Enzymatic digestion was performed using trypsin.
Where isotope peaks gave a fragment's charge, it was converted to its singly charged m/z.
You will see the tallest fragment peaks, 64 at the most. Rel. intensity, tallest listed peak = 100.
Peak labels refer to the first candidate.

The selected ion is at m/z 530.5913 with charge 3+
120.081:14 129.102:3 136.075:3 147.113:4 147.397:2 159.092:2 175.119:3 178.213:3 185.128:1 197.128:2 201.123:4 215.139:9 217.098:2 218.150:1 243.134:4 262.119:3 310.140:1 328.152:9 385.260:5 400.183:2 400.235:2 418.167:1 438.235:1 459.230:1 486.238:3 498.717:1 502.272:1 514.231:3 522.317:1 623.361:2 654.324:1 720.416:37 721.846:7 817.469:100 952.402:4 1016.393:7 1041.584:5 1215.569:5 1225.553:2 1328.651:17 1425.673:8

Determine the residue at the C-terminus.
Lysine, written K.

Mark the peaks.
120.081 -> imm. F, 129.102 -> y1-H2O+, 136.075 -> imm. Y, 147.113 -> y1+, 201.123 -> y2-NH3+, 218.150 -> y2+, 262.119 -> b2+, 438.235 -> y4+, 721.846 -> y12++, 1215.569 -> y10+, 1328.651 -> y11+, 1425.673 -> y12-NH3+

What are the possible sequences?
FNLFREESEGYAK
Estimated probability: 99%
Also possible: n/a